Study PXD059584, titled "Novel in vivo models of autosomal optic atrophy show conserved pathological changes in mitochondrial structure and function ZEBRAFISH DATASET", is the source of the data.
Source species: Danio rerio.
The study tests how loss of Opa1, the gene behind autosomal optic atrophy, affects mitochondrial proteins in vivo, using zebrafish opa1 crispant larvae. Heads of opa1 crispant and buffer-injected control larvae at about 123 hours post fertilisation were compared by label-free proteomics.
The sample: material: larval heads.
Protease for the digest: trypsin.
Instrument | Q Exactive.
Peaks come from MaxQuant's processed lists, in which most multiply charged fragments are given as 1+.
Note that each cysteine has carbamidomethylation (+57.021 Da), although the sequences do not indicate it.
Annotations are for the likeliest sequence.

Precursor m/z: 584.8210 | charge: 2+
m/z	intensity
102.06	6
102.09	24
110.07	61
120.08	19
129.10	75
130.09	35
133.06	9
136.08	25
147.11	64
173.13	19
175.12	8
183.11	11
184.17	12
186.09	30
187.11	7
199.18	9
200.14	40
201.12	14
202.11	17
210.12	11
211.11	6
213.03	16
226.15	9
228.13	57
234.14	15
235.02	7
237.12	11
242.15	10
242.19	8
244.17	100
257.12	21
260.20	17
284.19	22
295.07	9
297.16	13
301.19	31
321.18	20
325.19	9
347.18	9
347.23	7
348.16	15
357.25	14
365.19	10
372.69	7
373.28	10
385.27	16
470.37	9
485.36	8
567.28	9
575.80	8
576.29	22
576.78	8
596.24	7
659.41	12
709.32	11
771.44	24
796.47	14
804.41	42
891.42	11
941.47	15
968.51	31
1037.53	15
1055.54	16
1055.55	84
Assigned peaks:
110.07,Imm-H
129.10,y1-H2O
130.09,y1-NH3
147.11,y1
173.13,a2
183.11,b2-H2O
201.12,b2
242.19,y2-H2O
260.20,y2
347.23,y3
659.41,y6
709.32,b7
796.47,y7
804.41,b8-H2O
891.42,b9-H2O
968.51,y9
1037.53,y10-H2O
1055.55,y10
Leading candidate: ISGDHAQLSLK 99%
Modifications: none; Elemental formula: C50H85N15O17; Monoisotopic mass: 1167.6248 Da; Precursor mass error: +2.3 ppm; Bonds covered: 8 of 10; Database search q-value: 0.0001; Protein match: Cadherin-2 (cdh2, Q90275); Position in protein: 644-654; Protein's organism: Danio rerio; Stretches of unproven order: G3-D4, A6-Q7